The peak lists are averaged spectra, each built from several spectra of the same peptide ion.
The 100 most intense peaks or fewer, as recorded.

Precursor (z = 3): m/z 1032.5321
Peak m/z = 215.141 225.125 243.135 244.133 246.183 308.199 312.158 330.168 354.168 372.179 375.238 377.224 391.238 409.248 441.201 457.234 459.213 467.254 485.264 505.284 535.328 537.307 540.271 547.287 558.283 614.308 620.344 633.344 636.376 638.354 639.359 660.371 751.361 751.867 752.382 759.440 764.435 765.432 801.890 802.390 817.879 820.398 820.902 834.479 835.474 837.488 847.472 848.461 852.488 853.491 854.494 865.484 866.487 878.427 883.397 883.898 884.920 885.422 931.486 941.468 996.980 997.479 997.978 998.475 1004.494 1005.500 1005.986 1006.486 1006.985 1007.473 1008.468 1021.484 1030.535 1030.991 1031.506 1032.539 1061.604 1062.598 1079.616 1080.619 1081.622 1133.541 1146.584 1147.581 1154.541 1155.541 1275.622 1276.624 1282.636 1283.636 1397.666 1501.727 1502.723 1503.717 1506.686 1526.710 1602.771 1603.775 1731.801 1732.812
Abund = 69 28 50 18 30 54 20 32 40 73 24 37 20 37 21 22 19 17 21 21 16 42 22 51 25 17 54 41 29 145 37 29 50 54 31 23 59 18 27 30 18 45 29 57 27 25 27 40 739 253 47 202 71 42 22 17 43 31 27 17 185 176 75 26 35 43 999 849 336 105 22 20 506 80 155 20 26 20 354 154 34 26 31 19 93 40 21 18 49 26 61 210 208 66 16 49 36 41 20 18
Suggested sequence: PVLLEPIM[Oxidation]KVEVETPEENTGDVIGDLSR
How sure: good, 90%
Modified residues: oxidation on M8
Molecular formula: C134H223N33O48S
Monoisotopic mass: 3094.5744 Da
Matched intensity: 13%
Bond coverage: 10 of 27
Protein match: Elongation factor G (fusA, P0A6M8)
Protein positions: 610-637
Species: Escherichia coli
Residues whose order the peaks leave open: P1-V12, P15-E16, N18-T19, G20-D21, G24-D25, L26-R28
Peak assignments:
m/z 1501.727: y14
m/z 1502.723: y14+i
m/z 1503.717: y14+2i
m/z 751.867: y14^2+i
m/z 547.287: y5
m/z 751.361: y14^2
m/z 1603.775: y15+i
m/z 1602.771: y15
m/z 1146.584: y11
m/z 752.382: y14^2+2i
m/z 802.390: y15^2+i
m/z 660.371: y6
m/z 801.890: y15^2
m/z 931.486: y9
m/z 375.238: y3
m/z 759.440: y7
m/z 1275.622: y12
m/z 1731.801: y16
m/z 1032.539: prec^3
m/z 1021.484: y19-17^2
m/z 1147.581: y11+i
m/z 1276.624: y12+i
m/z 1732.812: y16+i

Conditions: Organism of origin: Escherichia coli. The fragments were produced by HCD.